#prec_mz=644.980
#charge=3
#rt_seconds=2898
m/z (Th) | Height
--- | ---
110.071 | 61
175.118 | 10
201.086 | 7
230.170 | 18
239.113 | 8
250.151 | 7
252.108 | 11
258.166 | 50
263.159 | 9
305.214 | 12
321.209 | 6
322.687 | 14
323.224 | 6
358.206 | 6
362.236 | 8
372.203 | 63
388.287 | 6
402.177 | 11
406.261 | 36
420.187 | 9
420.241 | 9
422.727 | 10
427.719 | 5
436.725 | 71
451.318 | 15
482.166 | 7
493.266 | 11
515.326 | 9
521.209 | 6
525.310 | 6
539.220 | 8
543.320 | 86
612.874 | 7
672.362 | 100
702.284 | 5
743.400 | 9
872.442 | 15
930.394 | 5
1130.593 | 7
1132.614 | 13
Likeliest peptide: [TMTpro]-THEAEIVEGENHTY
Probability correct: 99%
Alternative assignments: none found
Modifications: a TMTpro tag on the N-terminus; Chemical formula: C77[13C]7H126N20[15N]2O30; Monoisotopic mass: 1931.9186 Da; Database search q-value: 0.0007; Source protein: Filamin-A (Flna, Q8BTM8); Location: 2185-2198; Protein's organism: Mus musculus
Assigned peaks:
mz,ion
672.362,b3
543.320,b2
436.725,b5++
372.203,b4++
110.071,H immonium
406.261,b1
872.442,b5
305.214,tag ion
493.266,b6++
252.108,internal NH
402.177,y3-H2O
420.187,y3
743.400,b4
515.326,a2
263.159,b2-H2O++
239.113,internal HT
201.086,internal EA
525.310,b2-H2O
702.284,y6-H2O
427.719,b5-H2O++
930.394,y8-H2O

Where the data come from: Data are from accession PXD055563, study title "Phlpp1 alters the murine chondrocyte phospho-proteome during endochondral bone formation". Organism: Mus musculus. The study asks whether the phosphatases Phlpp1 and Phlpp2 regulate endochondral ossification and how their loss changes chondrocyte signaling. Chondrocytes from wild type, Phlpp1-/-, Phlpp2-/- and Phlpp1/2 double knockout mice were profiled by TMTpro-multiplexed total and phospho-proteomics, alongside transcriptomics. Sample conditions: material: chondrocytes; extract: total protein (unenriched); fraction: 03. Proteins were proteolysed with trypsin. These spectra were measured on Orbitrap Fusion Lumos.